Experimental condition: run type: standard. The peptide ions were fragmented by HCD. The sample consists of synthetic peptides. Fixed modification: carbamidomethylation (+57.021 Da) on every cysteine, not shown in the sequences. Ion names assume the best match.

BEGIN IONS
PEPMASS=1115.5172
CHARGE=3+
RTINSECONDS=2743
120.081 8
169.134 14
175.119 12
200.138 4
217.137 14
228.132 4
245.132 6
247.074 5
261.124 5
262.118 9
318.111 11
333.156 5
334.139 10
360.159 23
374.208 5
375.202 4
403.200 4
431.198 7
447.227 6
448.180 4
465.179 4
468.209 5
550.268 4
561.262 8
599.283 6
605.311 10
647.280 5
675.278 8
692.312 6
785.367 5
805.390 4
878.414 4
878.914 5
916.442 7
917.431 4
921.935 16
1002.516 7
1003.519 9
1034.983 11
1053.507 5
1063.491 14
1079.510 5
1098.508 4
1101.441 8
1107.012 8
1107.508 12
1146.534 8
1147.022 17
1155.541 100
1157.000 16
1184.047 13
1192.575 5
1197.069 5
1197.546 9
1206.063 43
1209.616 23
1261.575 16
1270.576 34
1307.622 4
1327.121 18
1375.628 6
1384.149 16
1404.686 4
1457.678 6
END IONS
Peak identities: y1 +R (175.119) | y10 (1209.616) | y10^2+ (605.311) | y13^2+ +NMD (785.367) | y15^2+ +SV (878.414) | y16^2+ +S (921.935) | y18^2+ +PE (1034.983) | y19^2+ +G (1063.491) | y20^2+ +S (1107.012) | y21^2+ +P (1155.541) | y22^2+ +T (1206.063) | y23^2+ +E (1270.576) | y24^2+ +L (1327.121) | y25^2+ +N (1384.149) | y26^2+ +F (1457.678) | b2 +LM (245.132) | b3 +D (360.159) | b4 +A (431.198) | b6 +FN (692.312) | b7 +L (805.390) | y9-NH3 (1079.510) | y10-NH3 (1192.575) | y11-NH3 (1307.622) | y20-NH3^2+ (1098.508) | y21-H2O^2+ (1146.534) | y21-NH3^2+ (1147.022) | y22-H2O^2+ (1197.069) | y22-NH3^2+ (1197.546) | y23-H2O^2+ (1261.575) | y25-NH3^2+ (1375.628) | b6-NH3 (675.278) | a2 (217.137) | a4 (403.200) | internal NL-CO (200.138) | internal NL (228.132) | internal MD (247.074) | internal FN (262.118) | internal MDA (318.111) | internal AFN (333.156) | internal DAF (334.139) | internal FNL (375.202) | internal DAFN (448.180) | internal MDAF (465.179) | internal PSGPE (468.209) | imm. F (120.081) | y15^2+ M+1 (878.914) | y20^2+ M+1 (1107.508)
Rank 1: LMDAFNLETPSGPESSVNMDLYSGAQRVCR
Estimated confidence: 0.99
Calculated monoisotopic mass: 3343.5271 Da | Error: +0.8 ppm | Cleavages seen: 16 of 29 | Observed mass: 3343.530 Da